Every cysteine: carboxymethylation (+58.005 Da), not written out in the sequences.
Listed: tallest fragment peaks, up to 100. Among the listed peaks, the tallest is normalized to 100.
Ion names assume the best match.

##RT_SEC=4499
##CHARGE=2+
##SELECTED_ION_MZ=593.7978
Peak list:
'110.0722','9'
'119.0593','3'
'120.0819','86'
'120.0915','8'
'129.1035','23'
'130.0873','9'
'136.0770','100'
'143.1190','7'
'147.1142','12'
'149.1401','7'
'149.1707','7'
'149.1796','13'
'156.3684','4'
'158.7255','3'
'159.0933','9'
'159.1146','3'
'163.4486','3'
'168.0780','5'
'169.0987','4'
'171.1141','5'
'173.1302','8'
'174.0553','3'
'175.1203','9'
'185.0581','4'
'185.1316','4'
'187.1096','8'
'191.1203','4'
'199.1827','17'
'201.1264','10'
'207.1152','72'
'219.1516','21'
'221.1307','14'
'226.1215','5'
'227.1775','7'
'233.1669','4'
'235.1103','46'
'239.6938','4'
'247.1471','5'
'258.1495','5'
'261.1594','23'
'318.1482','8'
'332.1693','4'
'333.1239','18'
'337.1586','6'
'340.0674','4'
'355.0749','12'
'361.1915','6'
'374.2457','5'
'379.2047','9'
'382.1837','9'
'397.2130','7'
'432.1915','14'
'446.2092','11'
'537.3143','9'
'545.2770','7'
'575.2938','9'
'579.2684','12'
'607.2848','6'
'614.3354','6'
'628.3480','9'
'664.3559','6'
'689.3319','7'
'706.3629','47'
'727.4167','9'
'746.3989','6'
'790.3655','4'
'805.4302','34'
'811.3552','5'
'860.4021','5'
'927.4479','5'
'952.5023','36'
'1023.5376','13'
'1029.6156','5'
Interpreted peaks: y1 (147.1142) | y2 (261.1594) | y3 (374.2457) | y5 (706.3629) | y6 (805.4302) | y7 (952.5023) | y8 (1023.5376) | b2 (235.1103) | b3 (382.1837) | y1-H2O (129.1035) | y1-NH3 (130.0873) | y4-NH3 (575.2938) | y5-NH3 (689.3319) | a2 (207.1152) | int(FV-CO) (219.1516) | int(FV) (247.1471) | int(NW(diox)) (333.1239) | int(FVN) (361.1915) | int(VNW(diox)) (432.1915) | int(NW(diox)I) (446.2092) | int(VNW(diox)I) (545.2770) | int(FVNW(diox)) (579.2684) | imm. F (120.0819) | imm. Y (136.0770) | imm. W (159.0933)
Sequences that fit:
- YAFVNW(diox)INK - fairly high
Formula: C57H79N13O15
Calculated monoisotopic mass: 1185.5819 Da
Backbone bonds with an ion: 7 of 8
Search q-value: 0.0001

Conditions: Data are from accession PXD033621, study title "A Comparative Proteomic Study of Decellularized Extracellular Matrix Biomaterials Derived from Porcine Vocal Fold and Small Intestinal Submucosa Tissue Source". Origin (species): Sus scrofa. Conditions of this sample: material: small intestinal submucosa; treatment: decellularized (commercial). Proteins were proteolysed with trypsin. The measurements were made on Orbitrap Fusion.